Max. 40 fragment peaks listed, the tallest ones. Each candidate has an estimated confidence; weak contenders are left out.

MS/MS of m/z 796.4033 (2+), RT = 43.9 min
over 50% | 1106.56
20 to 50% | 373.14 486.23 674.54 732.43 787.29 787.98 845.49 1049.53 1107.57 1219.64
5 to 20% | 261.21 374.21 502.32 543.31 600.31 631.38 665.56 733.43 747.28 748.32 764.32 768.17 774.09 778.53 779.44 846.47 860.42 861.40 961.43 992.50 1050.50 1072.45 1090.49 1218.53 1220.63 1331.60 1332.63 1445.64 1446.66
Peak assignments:
261.21: y2
373.14: b3
374.21: y3
486.23: b4
502.32: y4
543.31: b5
600.31: b6
631.38: y5
665.56: y12-H2O²⁺
674.54: y12²⁺
732.43: y6
733.43: y6 13C
747.28: b7
748.32: b7 13C
787.29: precursor-H2O²⁺
845.49: y7
846.47: y7 13C
860.42: b8
861.40: b8 13C
961.43: b9
992.50: y8
1049.53: y9
1050.50: y9 13C
1072.45: b10-H2O
1090.49: b10
1106.56: y10
1107.57: y10 13C
1218.53: b11
1219.64: y11
1220.63: y11 13C
1331.60: b12
1332.63: b12 13C
1445.64: b13
1446.66: b13 13C
Best candidate: DEQIGGFLTEQLNK [0.99]
Mods: none | Formula: C69H110N18O25 | Error: +1.9 ppm | Cleavages seen: 12 of 13 | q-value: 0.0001 | Precursor neutral mass: 1590.792 Da

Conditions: Fragmentation: CID; instrument: Orbitrap Fusion ETD. Fragment tolerance: 0.5 m/z. The peptides are synthetic standards.